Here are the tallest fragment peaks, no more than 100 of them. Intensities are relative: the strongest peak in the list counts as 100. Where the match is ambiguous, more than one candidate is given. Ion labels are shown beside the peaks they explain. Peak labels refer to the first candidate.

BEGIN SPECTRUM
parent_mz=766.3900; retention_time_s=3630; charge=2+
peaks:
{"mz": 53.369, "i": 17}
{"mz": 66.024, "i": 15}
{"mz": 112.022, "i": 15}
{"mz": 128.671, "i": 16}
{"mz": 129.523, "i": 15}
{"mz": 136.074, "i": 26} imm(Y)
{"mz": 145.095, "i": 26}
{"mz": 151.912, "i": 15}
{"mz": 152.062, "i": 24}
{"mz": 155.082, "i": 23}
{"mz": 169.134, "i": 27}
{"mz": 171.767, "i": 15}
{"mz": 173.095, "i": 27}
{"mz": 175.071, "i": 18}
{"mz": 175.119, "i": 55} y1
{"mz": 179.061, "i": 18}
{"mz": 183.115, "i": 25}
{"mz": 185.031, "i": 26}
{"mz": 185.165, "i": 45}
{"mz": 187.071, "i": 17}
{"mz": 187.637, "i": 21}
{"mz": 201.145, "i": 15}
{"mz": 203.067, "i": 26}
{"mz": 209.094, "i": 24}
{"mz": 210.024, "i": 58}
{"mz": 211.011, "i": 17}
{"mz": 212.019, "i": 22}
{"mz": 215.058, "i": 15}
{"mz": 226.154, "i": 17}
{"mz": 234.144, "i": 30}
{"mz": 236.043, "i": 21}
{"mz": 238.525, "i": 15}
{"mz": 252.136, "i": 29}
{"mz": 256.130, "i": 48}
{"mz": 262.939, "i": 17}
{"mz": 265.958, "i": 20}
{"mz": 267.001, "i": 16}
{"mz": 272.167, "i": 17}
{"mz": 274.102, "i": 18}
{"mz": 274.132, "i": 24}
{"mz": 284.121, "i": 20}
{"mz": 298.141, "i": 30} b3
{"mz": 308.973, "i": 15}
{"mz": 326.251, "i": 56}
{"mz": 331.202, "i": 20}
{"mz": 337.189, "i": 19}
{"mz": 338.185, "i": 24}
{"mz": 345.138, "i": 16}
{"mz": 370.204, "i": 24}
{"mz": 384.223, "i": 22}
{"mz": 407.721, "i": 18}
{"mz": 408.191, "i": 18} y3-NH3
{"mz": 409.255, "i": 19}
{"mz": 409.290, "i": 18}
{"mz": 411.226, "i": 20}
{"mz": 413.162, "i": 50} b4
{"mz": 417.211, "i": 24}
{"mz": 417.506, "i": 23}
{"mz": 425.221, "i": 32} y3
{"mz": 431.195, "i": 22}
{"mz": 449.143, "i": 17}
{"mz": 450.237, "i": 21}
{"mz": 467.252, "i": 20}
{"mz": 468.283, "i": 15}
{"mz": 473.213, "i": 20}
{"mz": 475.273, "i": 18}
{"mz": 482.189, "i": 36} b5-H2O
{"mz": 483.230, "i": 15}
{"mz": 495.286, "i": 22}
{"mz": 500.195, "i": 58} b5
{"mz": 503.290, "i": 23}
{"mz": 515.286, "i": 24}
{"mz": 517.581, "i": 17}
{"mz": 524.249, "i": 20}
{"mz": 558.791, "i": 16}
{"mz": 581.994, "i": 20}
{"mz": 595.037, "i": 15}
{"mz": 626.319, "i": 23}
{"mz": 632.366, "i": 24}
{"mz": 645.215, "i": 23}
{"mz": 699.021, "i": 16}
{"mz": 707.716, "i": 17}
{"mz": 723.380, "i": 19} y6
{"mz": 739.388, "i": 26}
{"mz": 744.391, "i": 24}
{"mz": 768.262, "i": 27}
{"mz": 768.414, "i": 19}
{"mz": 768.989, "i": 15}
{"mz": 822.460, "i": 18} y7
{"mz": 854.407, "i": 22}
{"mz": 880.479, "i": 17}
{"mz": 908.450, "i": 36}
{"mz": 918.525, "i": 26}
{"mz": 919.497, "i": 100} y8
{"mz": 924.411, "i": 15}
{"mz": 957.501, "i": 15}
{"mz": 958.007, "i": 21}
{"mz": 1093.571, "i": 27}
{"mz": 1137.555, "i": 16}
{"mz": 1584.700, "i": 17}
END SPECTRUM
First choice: [Gln->pyro-Glu]-QSVDSIPVQGLYSR
P(correct): 0.99
Theoretical neutral mass: 1530.7678 Da | Error: -1.5 ppm | Intensity explained: 19% | Cleavages seen: 8 of 13 | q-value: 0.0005 | Species: Chlamydomonas reinhardtii | Residues the ladder does not order: Q1-V3, Q9-L11, Y12-S13

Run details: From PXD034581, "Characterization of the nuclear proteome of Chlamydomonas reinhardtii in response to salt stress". The sample was obtained from Chlamydomonas reinhardtii. Sample details: strain: CC-503 cw92 mt+; material: cells; extract: nuclear proteins; medium: TAP medium; time: 24 h. The proteins were cleaved with trypsin. Data were collected on maXis.